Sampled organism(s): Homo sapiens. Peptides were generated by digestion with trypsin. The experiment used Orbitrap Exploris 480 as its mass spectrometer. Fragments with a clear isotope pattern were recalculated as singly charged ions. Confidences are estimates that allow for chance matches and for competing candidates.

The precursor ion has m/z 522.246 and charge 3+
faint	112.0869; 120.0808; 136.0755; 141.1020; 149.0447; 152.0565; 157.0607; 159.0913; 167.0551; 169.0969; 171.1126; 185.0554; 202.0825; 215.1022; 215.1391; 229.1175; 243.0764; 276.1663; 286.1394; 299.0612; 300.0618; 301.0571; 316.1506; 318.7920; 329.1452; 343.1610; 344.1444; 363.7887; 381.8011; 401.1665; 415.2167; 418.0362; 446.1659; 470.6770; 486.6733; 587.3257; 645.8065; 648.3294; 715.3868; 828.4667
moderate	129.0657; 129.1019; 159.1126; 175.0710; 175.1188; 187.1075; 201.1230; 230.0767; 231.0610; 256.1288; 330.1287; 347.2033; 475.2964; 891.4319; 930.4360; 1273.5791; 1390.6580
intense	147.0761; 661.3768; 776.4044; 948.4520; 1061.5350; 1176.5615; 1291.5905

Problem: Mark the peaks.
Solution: 112.0869 (immonium R-NH3); 147.0761 (a2); 157.0607 (b2-H2O); 159.0913 (immonium W); 159.1126 (internal SV-CO); 169.0969 (internal SV-H2O); 171.1126 (internal IG); 175.0710 (b2); 175.1188 (y1); 187.1075 (internal SV); 201.1230 (internal DI-CO); 215.1022 (internal VN(+0.98)); 229.1175 (internal DI); 231.0610 (internal N(+0.98)D); 256.1288 (b3-H2O); 276.1663 (y2); 286.1394 (internal DIG); 330.1287 (internal VN(+0.98)D); 344.1444 (internal N(+0.98)DI); 347.2033 (y3); 401.1665 (internal N(+0.98)DIG); 475.2964 (y4); 661.3768 (y5); 776.4044 (y6); 891.4319 (y7); 930.4360 (y8-H2O); 948.4520 (y8); 1061.5350 (y9); 1176.5615 (y10); 1273.5791 (y11-H2O); 1291.5905 (y11); 1390.6580 (y12)

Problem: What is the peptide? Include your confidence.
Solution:
* SSVN(+0.98)DIGDDWKATR (highly likely)

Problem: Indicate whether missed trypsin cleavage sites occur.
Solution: Cleavage was missed after K11, for a total of 1.